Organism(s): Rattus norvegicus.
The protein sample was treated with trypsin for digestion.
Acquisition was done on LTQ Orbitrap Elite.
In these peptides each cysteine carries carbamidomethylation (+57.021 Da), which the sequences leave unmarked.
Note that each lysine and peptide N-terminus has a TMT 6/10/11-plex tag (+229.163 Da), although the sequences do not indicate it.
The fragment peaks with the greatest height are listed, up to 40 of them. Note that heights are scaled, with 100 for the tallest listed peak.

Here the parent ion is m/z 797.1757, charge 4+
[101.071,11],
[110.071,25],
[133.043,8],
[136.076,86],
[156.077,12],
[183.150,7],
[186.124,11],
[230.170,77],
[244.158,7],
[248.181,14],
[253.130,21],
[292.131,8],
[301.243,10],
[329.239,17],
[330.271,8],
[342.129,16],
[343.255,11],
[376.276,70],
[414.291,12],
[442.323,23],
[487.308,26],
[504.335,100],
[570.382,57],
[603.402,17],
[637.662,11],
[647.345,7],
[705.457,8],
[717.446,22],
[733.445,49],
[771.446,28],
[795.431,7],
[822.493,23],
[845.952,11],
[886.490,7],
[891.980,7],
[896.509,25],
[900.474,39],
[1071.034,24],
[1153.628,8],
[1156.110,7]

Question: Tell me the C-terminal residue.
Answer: K (lysine).

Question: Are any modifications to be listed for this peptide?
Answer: Negative.

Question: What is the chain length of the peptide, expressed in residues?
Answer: Its length is 21 residues.

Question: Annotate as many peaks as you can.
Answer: 101.071 [imm Q]; 133.043 [imm C(cam)]; 136.076 [imm Y]; 230.170 [cleaved tag]; 244.158 [y2-17^2+]; 292.131 [int. QY]; 301.243 [a1]; 329.239 [b1]; 342.129 [int. PED]; 376.276 [y1]; 442.323 [b2]; 487.308 [y2-17]; 504.335 [y2]; 570.382 [b3]; 603.402 [y3]; 717.446 [y4]; 733.445 [b4]; 896.509 [b5]; 900.474 [b10^2+]; 1071.034 [b13^2+]

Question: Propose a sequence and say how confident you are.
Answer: VLQYYQECEKPEDLGSANVQK - 99%

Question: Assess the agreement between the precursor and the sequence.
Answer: A theoretical m/z of 797.1744 puts the error at +1.7 ppm.

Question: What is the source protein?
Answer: Mitochondrial carrier 2 (Mtch2, A0A8I6AK45), residues 209 to 229 (shared; other genes: 1).